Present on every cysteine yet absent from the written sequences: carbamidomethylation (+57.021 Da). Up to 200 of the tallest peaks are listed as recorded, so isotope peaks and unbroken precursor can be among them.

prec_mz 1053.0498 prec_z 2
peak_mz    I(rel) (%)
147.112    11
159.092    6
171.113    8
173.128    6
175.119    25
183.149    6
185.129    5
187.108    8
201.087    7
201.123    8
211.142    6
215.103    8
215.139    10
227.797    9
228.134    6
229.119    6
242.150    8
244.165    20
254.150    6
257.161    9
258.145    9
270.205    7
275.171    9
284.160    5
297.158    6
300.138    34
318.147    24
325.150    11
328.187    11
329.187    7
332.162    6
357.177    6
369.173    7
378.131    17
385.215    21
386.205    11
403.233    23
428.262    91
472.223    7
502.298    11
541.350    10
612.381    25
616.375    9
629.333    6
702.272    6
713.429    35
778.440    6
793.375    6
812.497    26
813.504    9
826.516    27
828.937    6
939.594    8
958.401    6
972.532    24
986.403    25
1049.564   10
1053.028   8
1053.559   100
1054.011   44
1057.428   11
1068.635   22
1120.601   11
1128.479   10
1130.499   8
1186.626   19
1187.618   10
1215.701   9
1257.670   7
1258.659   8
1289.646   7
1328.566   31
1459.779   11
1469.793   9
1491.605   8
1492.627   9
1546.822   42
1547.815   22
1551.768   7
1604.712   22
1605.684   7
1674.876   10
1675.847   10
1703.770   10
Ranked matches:
#1 VSMLQSDEFELLTALPGVR (confidence 99%)
PTMs: none; Chemical formula: C93H153N23O30S; Calculated monoisotopic mass: 2104.0874 Da; Error: -1.1 ppm; Bonds covered: 14 of 18; From protein: Uncharacterized protein (MXAN_5037, Q1D2D1); Position in protein: 86-104; Species: Myxococcus xanthus; Observed mass: 2104.085 Da; Residues whose order the peaks leave open: V1-S2, D7-E8, P16-V18
Fragment ions:
428.262 → y4
1546.822 → y14
713.429 → y7
300.138 → b3-H2O
826.516 → y8
612.381 → y6
175.119 → y1
318.147 → b3
1547.815 → y14 iso1
1068.635 → y10
1459.779 → y13
541.350 → y5
1674.876 → y15
257.161 → y2-NH3
1215.701 → y11
187.108 → b2
939.594 → y9
254.150 → int. PGV
332.162 → int. SML
828.937 → y15-H2O 2+

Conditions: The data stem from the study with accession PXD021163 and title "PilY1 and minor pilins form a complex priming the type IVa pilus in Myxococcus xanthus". The biological source of the sample is Myxococcus xanthus DK 1622. Sample details: strain: DK1622 derivative. Digest: trypsin. The instrument in this experiment was Q Exactive.